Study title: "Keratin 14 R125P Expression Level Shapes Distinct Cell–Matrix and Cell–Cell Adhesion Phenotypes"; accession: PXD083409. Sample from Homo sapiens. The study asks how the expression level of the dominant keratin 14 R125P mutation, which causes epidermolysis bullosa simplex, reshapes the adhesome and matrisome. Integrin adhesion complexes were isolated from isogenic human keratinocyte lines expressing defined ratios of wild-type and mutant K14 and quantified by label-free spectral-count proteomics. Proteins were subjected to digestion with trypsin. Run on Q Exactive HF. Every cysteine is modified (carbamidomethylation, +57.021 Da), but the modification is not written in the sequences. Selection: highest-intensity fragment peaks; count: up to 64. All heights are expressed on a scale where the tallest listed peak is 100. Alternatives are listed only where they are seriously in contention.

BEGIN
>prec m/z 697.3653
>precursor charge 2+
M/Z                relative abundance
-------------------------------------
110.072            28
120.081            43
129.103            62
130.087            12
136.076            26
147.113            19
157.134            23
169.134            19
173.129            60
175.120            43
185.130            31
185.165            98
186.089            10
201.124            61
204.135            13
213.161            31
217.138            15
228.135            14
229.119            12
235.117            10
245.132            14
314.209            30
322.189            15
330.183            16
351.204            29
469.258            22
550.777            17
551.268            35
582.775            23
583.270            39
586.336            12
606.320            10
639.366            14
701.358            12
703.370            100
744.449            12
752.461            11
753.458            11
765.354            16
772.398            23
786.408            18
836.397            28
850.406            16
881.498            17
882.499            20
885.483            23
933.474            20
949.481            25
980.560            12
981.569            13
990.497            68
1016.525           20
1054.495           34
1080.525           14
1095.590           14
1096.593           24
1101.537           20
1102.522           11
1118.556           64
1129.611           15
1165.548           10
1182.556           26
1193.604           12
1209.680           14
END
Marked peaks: 175.12 = y1; 765.35 = y6; 836.40 = y7; 949.48 = y8; 1080.53 = y9; 1193.60 = y10; 201.12 = b2; 314.21 = b3; 586.34 = y5-CH4SO; 701.36 = y6-CH4SO; 772.40 = y7-CH4SO; 885.48 = y8-CH4SO; 1016.53 = y9-CH4SO; 1129.61 = y10-CH4SO; 173.13 = a2
Candidate: TVLMLADQM[Oxidation]ISR (prob. 0.99)
PTMs: oxidation on M9
Molecular formula: C58H104N16O19S2
Theoretical neutral mass: 1392.7105 Da
Bond coverage: 6 of 11
Precursor neutral mass: 1392.716 Da
Residues whose order the peaks leave open: T1-V2, D7-S11